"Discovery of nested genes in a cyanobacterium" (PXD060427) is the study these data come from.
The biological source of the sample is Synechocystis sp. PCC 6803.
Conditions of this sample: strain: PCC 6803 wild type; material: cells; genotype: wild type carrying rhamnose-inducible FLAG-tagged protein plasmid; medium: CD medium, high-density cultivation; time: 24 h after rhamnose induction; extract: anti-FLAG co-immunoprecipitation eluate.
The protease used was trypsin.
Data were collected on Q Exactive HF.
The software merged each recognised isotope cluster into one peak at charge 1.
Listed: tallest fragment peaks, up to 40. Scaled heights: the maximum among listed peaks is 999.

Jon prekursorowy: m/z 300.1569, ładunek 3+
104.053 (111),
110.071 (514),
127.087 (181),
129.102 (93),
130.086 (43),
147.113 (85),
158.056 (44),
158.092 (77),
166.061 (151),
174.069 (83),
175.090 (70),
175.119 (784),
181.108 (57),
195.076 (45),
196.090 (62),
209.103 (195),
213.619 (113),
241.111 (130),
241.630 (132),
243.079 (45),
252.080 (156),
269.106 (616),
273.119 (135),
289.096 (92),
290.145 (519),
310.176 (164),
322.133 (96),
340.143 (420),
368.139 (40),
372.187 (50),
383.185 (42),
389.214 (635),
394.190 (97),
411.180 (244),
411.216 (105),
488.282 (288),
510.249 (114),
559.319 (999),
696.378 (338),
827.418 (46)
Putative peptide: AMHAVVDR, probability 99%
Modifications: none
Chemical formula: C37H63N13O11S
Theoretical neutral mass: 897.4491 Da
Precursor error: -0.2 ppm
Intensity explained: 79%
Measured neutral mass: 897.449 Da
Order taken from the database: none
Matched peaks: 104.053: imm(M), 110.071: imm(H), 158.092: y1-NH3, 175.090: a2, 175.119: y1, 181.108: int(HA-CO), 209.103: int(HA), 241.111: int(MH-CO), 269.106: int(MH), 273.119: y2-NH3, 290.145: y2, 322.133: b3-H2O, 340.143: b3, 372.187: y3-NH3, 383.185: a4, 389.214: y3, 411.180: b4, 488.282: y4, 510.249: b5, 559.319: y5, 696.378: y6, 827.418: y7